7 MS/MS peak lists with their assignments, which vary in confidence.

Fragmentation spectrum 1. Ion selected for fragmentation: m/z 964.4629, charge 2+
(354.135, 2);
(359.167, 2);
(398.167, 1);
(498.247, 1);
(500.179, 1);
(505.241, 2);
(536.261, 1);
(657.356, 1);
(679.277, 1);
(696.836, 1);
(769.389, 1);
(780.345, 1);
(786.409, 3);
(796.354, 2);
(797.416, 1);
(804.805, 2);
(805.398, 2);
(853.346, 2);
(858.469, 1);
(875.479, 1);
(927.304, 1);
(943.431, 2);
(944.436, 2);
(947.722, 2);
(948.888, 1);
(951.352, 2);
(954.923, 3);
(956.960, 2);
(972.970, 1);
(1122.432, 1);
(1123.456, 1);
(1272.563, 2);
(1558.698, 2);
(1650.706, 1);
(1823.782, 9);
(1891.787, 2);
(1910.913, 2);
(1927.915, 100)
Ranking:
* KAAVSEAEAQFYEQNSR (0.90)
Cleavages seen: 5 of 16; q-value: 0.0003; From protein: Alpha-N-acetylglucosaminidase (Naglu, O88325); Taxon: Mus musculus; Measured neutral mass: 1926.911 Da
Peaks accounted for: 359.167 y3-NH3, 657.356 b7, 786.409 b8, 796.354 y6, 943.431 y7, 1558.698 y13, 1927.915 p

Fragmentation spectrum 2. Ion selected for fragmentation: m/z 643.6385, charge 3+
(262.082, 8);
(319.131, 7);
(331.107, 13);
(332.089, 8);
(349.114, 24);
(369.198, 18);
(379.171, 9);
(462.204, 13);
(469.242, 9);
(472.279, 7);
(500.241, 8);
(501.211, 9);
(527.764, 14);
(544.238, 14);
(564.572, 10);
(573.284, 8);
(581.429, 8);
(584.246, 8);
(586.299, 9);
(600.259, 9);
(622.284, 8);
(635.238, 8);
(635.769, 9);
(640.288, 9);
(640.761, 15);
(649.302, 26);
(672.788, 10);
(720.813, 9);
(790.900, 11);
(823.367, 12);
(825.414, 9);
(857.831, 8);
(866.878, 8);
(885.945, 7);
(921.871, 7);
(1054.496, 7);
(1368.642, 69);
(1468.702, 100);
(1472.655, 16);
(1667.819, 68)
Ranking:
* C[+57.0215]TSDGWFPRPHVQWR (0.60)
Measured neutral mass: 1927.894 Da
Peaks accounted for: 262.082 b2, 331.107 b3-H2O, 349.114 b3, 790.900 y12(2+), 825.414 y13-H2O(2+), 1667.819 y13

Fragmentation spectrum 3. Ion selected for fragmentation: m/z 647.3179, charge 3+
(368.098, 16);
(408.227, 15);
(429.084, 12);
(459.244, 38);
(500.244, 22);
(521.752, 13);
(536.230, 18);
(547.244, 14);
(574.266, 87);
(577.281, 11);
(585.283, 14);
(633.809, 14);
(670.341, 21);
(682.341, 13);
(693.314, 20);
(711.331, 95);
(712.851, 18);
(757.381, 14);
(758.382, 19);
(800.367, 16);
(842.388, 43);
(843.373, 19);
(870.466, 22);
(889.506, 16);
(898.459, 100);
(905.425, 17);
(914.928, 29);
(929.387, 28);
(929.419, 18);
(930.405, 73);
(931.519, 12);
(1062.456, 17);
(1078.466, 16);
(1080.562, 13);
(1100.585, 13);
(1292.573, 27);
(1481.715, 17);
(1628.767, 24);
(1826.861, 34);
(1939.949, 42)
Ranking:
* IDLDRDGIISMHDFHR (0.99)
Cleavages seen: 8 of 15; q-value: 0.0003; From protein: EF-hand calcium-binding domain-containing protein 6 (Efcab6, Q6P1E8); Taxon: Mus musculus; Measured neutral mass: 1938.932 Da
Peaks accounted for: 459.244 y3, 500.244 internal DLDR, 521.752 y8(2+), 574.266 y4, 693.314 y5-H2O, 711.331 y5, 842.388 y6, 870.466 a8, 898.459 b8, 905.425 y15-NH3(2+), 929.419 y7, 1080.562 b10-H2O, 1481.715 b13, 1628.767 b14, 1826.861 y15, 1939.949 p

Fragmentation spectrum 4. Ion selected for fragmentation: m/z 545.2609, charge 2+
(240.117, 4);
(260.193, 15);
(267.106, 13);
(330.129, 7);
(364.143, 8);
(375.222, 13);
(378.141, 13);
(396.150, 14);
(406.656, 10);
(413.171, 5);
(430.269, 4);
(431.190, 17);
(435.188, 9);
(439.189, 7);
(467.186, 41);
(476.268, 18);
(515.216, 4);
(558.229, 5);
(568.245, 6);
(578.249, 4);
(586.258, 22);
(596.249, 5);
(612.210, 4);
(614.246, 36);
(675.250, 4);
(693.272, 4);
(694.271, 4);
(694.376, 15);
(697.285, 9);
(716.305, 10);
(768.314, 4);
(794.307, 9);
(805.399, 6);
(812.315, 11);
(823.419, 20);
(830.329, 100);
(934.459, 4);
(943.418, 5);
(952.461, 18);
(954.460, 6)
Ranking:
* HEEAFTDIK (0.99)
Cleavages seen: 8 of 8; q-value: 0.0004; From protein: Dynein regulatory complex subunit 4 (Gas8, Q60779); Taxon: Mus musculus; Measured neutral mass: 1088.507 Da
Peaks accounted for: 260.193 y2, 267.106 b2, 330.129 internal EEA, 375.222 y3, 378.141 b3-H2O, 396.150 b3, 406.656 b7-H2O(2+), 435.188 internal AFTD, 439.189 a4, 467.186 b4, 476.268 y4, 586.258 a5, 596.249 b5-H2O, 614.246 b5, 694.376 y6, 697.285 b6-H2O, 805.399 y7-H2O, 812.315 b7-H2O, 823.419 y7, 830.329 b7, 934.459 y8-H2O, 943.418 b8, 952.461 y8

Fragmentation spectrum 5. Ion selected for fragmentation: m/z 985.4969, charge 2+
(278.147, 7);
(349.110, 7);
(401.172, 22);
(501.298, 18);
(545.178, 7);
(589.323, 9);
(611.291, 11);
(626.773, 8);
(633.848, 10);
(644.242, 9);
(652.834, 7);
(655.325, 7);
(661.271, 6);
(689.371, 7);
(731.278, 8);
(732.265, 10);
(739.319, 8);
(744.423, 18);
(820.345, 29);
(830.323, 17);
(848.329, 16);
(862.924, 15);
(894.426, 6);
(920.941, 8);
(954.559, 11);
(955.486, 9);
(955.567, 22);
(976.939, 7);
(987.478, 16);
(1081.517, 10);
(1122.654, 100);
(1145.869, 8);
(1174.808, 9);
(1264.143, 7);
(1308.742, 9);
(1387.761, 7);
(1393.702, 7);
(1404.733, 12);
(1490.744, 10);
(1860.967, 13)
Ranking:
* VWDC[+57.0215]TWPAPLGVSPGTVK (0.90)
Cleavages seen: 5 of 17; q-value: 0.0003; From protein: Leukemia inhibitory factor receptor (Lifr, P42703); Taxon: Mus musculus; Measured neutral mass: 1968.979 Da
Peaks accounted for: 501.298 y5, 644.242 b5-H2O, 744.423 y8, 820.345 a6, 830.323 b6-H2O, 848.329 b6, 954.559 y10, 1122.654 y12, 1308.742 y13

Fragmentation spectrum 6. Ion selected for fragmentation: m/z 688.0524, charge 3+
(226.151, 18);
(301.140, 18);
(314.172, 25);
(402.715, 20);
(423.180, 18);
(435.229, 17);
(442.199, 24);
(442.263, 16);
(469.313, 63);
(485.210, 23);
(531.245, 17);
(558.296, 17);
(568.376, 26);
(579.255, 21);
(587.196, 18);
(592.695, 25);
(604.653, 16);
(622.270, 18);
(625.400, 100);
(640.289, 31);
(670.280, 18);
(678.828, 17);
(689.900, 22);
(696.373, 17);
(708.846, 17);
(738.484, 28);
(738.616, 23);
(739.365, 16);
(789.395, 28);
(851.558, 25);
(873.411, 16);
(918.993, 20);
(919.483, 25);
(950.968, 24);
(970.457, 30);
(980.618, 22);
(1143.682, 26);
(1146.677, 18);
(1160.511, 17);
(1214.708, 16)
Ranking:
* ILEESLYAYEILGVPKPK (0.90)
Cleavages seen: 8 of 17; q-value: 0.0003; From protein: Dihydroxyacetone phosphate acyltransferase (Gnpat, P98192); Taxon: Mus musculus; Measured neutral mass: 2061.135 Da
Peaks accounted for: 469.313 y4, 568.376 y5, 625.400 y6, 738.484 y7, 851.558 y8, 919.483 b8, 980.618 y9, 1143.682 y10, 1214.708 y11

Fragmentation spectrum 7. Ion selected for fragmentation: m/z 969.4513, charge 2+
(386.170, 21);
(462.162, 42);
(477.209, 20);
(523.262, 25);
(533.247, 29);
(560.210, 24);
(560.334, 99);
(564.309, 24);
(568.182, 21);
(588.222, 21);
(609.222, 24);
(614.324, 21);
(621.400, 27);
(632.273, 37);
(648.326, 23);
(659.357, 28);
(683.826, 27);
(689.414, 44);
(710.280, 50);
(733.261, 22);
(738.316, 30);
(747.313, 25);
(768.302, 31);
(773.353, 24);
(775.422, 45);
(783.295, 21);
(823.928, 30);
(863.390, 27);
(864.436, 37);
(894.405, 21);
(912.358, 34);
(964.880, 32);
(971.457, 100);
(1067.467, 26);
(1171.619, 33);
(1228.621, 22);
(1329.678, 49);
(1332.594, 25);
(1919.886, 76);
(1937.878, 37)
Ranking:
* TDNMFTGYSFDVTNVVK (0.90)
Cleavages seen: 5 of 16; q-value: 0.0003; From protein: Beta-mannosidase (Manba, A0A0R4J092); Taxon: Mus musculus; Measured neutral mass: 1936.888 Da
Peaks accounted for: 462.162 b4, 560.334 y5, 609.222 b5, 710.280 b6, 912.358 b8-H2O, 1171.619 y10, 1228.621 y11, 1329.678 y12

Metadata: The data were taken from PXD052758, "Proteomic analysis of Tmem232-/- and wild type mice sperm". In terms of species, the sample is from Mus musculus. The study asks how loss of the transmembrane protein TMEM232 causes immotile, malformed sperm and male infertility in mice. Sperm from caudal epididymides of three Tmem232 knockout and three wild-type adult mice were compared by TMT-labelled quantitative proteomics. The sample was digested using trypsin. Mass spectrometer: timsTOF Pro. Processing: isotope clusters collapsed and converted to charge 1; other peaks left as measured.